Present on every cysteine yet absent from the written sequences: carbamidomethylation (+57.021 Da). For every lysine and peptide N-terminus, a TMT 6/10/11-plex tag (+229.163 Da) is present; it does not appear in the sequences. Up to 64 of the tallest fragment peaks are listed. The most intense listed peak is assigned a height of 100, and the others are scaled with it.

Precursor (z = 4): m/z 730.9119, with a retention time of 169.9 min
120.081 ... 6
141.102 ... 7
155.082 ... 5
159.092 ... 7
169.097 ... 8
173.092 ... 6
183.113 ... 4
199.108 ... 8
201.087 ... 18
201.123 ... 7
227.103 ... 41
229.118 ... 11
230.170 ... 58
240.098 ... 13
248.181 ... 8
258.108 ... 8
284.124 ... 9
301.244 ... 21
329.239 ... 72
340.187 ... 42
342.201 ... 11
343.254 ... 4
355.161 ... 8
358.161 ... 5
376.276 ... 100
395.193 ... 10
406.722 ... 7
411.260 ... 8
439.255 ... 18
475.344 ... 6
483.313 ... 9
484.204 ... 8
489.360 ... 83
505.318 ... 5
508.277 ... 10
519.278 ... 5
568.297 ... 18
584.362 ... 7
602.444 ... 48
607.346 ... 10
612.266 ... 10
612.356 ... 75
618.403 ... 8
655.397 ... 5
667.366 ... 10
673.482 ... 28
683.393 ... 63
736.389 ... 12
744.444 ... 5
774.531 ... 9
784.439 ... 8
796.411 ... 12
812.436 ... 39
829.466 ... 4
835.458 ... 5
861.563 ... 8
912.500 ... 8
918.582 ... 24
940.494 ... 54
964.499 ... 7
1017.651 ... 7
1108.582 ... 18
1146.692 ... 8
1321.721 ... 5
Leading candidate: VPGEAEQPAPELVEVEVGSTALLK (0.99)
Elemental formula: C125[13C]8H220N28[15N]2O42
Monoisotopic mass: 2919.6210 Da
Share of listed intensity explained: 90%
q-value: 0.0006
Source protein: Cell surface glycoprotein MUC18 (MCAM, P43121)
Position in protein: 24-47
Termini: one end was not made by the enzyme
Fragment annotation:
  376.276 y1
  489.360 y2
  612.356 b4
  329.239 b1
  683.393 b5
  230.170 whole tag
  940.494 b7
  602.444 y3
  340.187 PEL internal
  227.103 PE internal
  812.436 b6
  673.482 y4
  918.582 y7
  301.244 a1
  439.255 PELV internal
  568.297 PELVE internal
  201.087 EA internal
  1108.582 b9
  240.098 EQ-H2O internal
  342.201 ELV internal
  229.118 VE internal
  612.266 PGEAEQ internal
  607.346 PAPELV internal
  508.277 PAPEL internal
  395.193 PAPE internal
  667.366 PELVEV internal
  774.531 y5
  284.124 PGE internal
  483.313 b3
  169.097 PA internal
  912.500 a7
  1146.692 y9
  861.563 y6
  484.204 PGEAE internal
  258.108 EQ internal
  199.108 PE-CO internal
  355.161 EQP internal
  784.439 a6
  201.123 VE-CO internal
  1017.651 y8
  584.362 a4
  141.102 PA-CO internal
  173.092 TA internal
  155.082 PG internal
  358.161 EVE internal
  655.397 a5

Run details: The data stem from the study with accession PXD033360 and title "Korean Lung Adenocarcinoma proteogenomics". Sample source (organism): Homo sapiens. Conditions of this sample: material: lung tissue; clinical group: never-smoker lung adenocarcinoma without EGFR or ALK alteration; extract: tryptic peptides, high-pH reversed-phase fraction, global proteome; fraction: 3. The digest was prepared with trypsin. MS2 spectra: HCD, acquired on Q Exactive.